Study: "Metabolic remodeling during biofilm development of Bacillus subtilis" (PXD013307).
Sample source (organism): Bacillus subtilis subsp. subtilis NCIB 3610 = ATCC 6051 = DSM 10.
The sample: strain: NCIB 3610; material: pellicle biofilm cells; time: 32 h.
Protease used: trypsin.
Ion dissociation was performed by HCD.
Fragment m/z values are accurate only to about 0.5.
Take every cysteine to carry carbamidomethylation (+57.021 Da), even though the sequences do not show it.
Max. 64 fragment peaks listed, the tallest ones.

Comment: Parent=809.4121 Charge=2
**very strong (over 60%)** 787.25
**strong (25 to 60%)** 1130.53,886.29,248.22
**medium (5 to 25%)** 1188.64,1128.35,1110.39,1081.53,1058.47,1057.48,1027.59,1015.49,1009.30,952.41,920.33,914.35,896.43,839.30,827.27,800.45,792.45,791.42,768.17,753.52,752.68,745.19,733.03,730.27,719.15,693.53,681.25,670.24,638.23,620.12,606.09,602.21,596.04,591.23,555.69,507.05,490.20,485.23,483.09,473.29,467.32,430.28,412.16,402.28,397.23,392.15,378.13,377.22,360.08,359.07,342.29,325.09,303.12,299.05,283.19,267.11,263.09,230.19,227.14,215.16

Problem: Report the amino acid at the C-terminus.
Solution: K (lysine).

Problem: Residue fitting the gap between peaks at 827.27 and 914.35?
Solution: A difference of 87.08 is observed; it matches serine (S), residue mass 87.03.

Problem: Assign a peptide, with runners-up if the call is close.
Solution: ITQSMHESLTIETK, probability 99%

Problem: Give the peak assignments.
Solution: y2 (248.22); y3 (377.22); y4 (490.20); y5 (591.23); y7 (791.42); y8 (920.33); y9 (1057.48); y10 (1188.64); y11²⁺ (638.23); b2 (215.16); b4 (430.28); b7 (827.27); b8 (914.35); b9 (1027.59); y2-H2O (230.19); y4-NH3 (473.29); b3-H2O (325.09); b4-H2O (412.16); b6-NH3 (681.25); b8-H2O (896.43); a4 (402.28); a6 (670.24); parent-H2O²⁺ (800.45); y7 isotope (792.45); y9 isotope (1058.47)

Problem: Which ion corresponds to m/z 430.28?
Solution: m/z 430.28 represents b4, namely the first 4 residues (ITQS), charge 1+.

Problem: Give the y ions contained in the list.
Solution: y2, y3, y4, y5, y7, y8, y9, y10 and y11.

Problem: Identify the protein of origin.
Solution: Inositol-1-monophosphatase (suhB, Q45499), residues 22 to 35.

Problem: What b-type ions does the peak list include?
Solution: b2, b4, b7, b8 and b9.